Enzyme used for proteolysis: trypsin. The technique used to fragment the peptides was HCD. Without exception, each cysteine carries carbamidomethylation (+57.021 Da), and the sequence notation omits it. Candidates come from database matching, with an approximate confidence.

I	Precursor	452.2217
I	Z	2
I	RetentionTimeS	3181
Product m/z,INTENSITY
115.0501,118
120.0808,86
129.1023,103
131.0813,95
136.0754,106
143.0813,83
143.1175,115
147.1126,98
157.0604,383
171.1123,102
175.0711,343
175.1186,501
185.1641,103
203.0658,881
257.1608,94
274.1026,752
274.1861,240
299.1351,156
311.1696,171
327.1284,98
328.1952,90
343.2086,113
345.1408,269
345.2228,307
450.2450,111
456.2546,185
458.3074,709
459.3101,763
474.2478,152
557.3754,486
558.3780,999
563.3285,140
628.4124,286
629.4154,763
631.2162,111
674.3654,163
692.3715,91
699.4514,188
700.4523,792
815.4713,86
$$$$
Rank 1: DNSLMPAR (confidence 0.90)
Modifications: none | Calculated mass: 902.4280 Da | Precursor error: +0.9 ppm | Matched intensity: 8% | Bond coverage: 4 of 7 | Neutral mass: 902.429 Da | Order not shown by the fragments: D1-N2, S3-L4, P6-A7
Fragment annotation:
175.12 → y1
343.21 → y3
474.25 → y4
674.37 → y6